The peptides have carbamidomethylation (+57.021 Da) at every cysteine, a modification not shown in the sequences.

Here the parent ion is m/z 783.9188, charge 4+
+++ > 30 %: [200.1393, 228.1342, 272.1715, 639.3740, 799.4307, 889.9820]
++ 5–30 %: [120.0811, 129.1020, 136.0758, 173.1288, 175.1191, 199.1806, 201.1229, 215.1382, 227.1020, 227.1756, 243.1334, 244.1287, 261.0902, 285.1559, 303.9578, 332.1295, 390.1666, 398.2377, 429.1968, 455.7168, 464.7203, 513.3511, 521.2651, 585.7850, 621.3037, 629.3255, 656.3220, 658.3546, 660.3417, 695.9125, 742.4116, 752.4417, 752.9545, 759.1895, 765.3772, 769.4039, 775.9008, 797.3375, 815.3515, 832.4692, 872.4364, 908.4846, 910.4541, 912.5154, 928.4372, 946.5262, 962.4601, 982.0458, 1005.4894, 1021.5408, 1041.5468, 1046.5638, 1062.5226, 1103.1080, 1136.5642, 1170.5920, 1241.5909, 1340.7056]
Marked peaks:
| m/z | ion |
|---|---|
| 175.1191 | y1 +R |
| 513.3511 | y4 +KPL |
| 639.3740 | y11^2 |
| 695.9125 | y12^2 +L |
| 832.4692 | y14^2 +CI |
| 889.9820 | y15^2 +D |
| 946.5262 | y16^2 +L |
| 982.0458 | y17^2 +A |
| 1046.5638 | y18^2 +E |
| 1103.1080 | y19^2 +L |
| 244.1287 | b2 +KD |
| 815.3515 | b9 |
| 928.4372 | b10 +L |
| 464.7203 | b10^2 |
| 521.2651 | b11^2 +L |
| 585.7850 | b12^2 +E |
| 1241.5909 | b13 +A |
| 621.3037 | b13^2 |
| 227.1020 | b2-NH3 |
| 797.3375 | b9-H2O |
| 455.7168 | b10-H2O^2 |
| 429.1968 | int. EALD |
Top candidate: KDGN[Ammonia-loss]ASGTTLLEALDCILPPTRPTDKPLR
Conf.: 0.35
Precursor neutral mass: 3131.646 Da

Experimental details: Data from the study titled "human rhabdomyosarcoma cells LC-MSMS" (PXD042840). The specimen is from Homo sapiens. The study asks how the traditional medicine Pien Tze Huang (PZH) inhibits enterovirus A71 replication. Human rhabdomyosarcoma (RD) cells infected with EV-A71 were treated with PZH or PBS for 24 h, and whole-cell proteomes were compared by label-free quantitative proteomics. Recorded for this sample: strain: RD cell line; EV-A71 strain H; material: cells; medium: DMEM with 2% FBS; treatment: EV-A71 infection + vehicle (PBS); dose: MOI 0.01; time: 24 h. Cleaved with trypsin. Mass spectrometer Q Exactive HF, fragmentation HCD.